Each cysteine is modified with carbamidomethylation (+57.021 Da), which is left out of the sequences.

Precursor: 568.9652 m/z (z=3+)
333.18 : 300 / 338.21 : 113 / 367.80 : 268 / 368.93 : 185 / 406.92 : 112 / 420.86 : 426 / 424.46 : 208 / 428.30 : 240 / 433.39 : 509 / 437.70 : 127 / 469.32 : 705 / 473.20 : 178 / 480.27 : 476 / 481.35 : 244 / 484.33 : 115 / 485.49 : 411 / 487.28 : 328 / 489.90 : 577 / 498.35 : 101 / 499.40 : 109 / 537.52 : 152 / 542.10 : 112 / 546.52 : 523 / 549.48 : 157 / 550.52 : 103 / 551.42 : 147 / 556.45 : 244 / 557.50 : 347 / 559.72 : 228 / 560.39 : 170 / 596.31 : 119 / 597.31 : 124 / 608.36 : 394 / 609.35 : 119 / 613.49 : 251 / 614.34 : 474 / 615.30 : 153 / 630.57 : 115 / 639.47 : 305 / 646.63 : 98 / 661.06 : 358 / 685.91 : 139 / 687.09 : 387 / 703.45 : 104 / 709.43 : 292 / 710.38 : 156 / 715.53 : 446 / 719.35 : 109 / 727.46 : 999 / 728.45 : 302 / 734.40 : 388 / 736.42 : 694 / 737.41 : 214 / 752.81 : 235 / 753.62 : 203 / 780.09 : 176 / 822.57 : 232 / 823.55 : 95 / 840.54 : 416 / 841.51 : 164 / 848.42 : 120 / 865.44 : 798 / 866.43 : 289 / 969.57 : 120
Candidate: VTVQGEIIEQQFGEK [0.99]
PTMs: none
Formula: C75H121N19O26
Precursor mass error: +0.4 ppm
Share of listed intensity explained: 64%
Backbone bonds with an ion: 11 of 14
Order taken from the database: V1-V3, G5-E6
Identified fragments: 333.18 y3 | 480.27 y4 | 608.36 y5 | 736.42 y6 | 865.44 y7 | 433.39 y7(2+) | 489.90 y8(2+) | 546.52 y9(2+) | 639.47 y11(2+) | 703.45 y12(2+) | 428.30 b4 | 614.34 b6 | 727.46 b7 | 840.54 b8 | 420.86 b8(2+) | 969.57 b9 | 485.49 b9(2+) | 549.48 b10(2+) | 613.49 b11(2+) | 687.09 b12(2+) | 715.53 b13(2+) | 780.09 b14(2+) | 719.35 y6-17 | 596.31 b6-18 | 597.31 b6-17 | 709.43 b7-18 | 609.35 y5+i | 615.30 b6+i | 710.38 b7-18+i | 728.45 b7+i | 737.41 y6+i | 841.51 b8+i | 866.43 y7+i

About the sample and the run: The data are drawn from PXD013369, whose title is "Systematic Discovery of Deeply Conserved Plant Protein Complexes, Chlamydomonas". Organism of origin: Chlamydomonas reinhardtii. Sample details: run type: fraction series; strain: UTEX 2337 (cell wall-less); material: whole cells; extract: nuclear extract (CelLytic PN kit); method: size exclusion fractionation (BioSep-SEC-s4000), Orbitrap Fusion; fraction: 27. Proteins were cut into peptides with trypsin. Fragments were measured at unit resolution, so match them within 0.5 m/z.